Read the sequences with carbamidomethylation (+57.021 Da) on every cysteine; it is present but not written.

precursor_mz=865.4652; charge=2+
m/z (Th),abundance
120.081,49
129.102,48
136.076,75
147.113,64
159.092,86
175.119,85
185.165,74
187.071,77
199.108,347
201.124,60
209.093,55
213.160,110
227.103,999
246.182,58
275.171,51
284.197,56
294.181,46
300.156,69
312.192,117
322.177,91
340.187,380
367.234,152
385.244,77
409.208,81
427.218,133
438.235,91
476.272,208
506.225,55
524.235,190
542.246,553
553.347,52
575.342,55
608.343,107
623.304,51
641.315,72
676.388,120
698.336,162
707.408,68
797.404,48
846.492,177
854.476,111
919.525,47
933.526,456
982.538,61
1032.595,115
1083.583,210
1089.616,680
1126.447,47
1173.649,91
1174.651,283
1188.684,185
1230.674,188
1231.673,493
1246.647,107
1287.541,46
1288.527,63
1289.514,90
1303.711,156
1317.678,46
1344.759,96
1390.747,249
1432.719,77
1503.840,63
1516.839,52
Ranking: {"[Delta:H(2)C(2)]-EALSDVGVSGITVTEVK": 0.85, "something unlisted": 0.15}
Modifications: an acetaldehyde adduct on the N-terminus | Precursor mass error: +0.8 ppm | Explained intensity: 63% | Protein: Nitrogen regulatory protein PII (glnK, Q0KEV0) | Position in protein: 18-34 | Organism: Cupriavidus necator
Interpreted peaks: y1-H2O at 129.102, y1 at 147.113, a2 at 199.108, LS internal at 201.124, b2-H2O at 209.093, b2 at 227.103, y2 at 246.182, a3 at 312.192, b3-H2O at 322.177, b3 at 340.187, b4-H2O at 409.208, b4 at 427.218, y4 at 476.272, b5-H2O at 524.235, b5 at 542.246, y5 at 575.342, b6-H2O at 623.304, b6 at 641.315, y6 at 676.388, b7 at 698.336, b8 at 797.404, y8 at 846.492, y9 at 933.526, y10 at 1032.595, y11 at 1089.616, y12 at 1188.684, y13 at 1303.711, y14 at 1390.747, y15 at 1503.840

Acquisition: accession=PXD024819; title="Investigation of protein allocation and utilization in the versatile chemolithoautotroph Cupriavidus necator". Sample from Cupriavidus necator H16. Sample details: strain: H16 (DSM 428); genome: GCA_000009285.2; material: whole cells; setting: chemostat steady state; medium: minimal medium, ammonium limitation (fructose carbon source); dilution rate: 0.25 per hour. The enzyme used for digestion was trypsin. Note that the data were acquired on Q Exactive HF with HCD fragmentation.